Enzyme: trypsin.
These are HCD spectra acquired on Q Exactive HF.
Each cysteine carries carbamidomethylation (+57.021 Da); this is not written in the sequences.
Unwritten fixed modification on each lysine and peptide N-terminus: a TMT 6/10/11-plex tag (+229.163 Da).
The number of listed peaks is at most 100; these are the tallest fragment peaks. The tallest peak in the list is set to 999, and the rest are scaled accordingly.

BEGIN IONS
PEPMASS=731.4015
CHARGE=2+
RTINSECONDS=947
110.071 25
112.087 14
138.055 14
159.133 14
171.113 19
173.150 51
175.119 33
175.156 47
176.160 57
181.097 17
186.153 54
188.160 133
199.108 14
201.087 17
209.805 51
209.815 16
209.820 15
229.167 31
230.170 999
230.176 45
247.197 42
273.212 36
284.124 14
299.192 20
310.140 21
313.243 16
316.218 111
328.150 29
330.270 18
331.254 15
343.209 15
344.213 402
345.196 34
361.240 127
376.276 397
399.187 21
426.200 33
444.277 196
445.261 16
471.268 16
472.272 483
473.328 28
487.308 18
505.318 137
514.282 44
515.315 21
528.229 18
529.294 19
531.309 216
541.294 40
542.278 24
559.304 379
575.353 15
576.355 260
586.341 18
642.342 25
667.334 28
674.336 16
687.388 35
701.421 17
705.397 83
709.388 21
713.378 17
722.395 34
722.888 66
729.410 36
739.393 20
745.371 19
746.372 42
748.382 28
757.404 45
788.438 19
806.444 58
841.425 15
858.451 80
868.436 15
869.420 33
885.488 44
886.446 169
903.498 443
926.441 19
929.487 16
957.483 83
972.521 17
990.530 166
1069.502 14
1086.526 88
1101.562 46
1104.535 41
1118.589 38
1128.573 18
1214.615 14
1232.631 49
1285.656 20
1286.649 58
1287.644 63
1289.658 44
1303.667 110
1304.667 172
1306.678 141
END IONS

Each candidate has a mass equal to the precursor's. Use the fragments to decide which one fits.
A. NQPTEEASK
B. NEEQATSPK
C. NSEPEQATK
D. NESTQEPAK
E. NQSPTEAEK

Pick E, NQSPTEAEK. Number of matched b and y ions: 6 for A, 5 for B, 4 for C, 4 for D and 15 for E.

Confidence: confident
Assigned peaks: 230.170 = intact tag | 472.272 = b2 | 903.498 = y6 | 344.213 = b1 | 376.276 = y1 | 559.304 = b3 | 576.355 = y3 | 531.309 = a3 | 444.277 = a2 | 886.446 = b6 | 990.530 = y7 | 505.318 = y2 | 316.218 = a1 | 1086.526 = b8 | 705.397 = y4 | 957.483 = b7 | 858.451 = a6 | 722.888 = precursor-NH3^2 | 806.444 = y5 | 1101.562 = y8-NH3 | 757.404 = b5 | 885.488 = y6-H2O | 541.294 = b3-H2O | 1118.589 = y8 | 729.410 = a5 | 687.388 = y4-H2O | 722.395 = precursor-H2O^2 | 869.420 = b6-NH3 | 328.150 = PTE internal | 542.278 = b3-NH3 | 399.187 = PTEA internal | 310.140 = PTE-H2O internal | 739.393 = b5-H2O | 171.113 = PT-CO internal | 788.438 = y5-H2O | 528.229 = PTEAE internal | 487.308 = y2-H2O | 972.521 = y7-H2O | 181.097 = PT-H2O internal | 201.087 = EA internal | 929.487 = a7 | 868.436 = b6-H2O | 199.108 = PT internal | 1069.502 = b8-NH3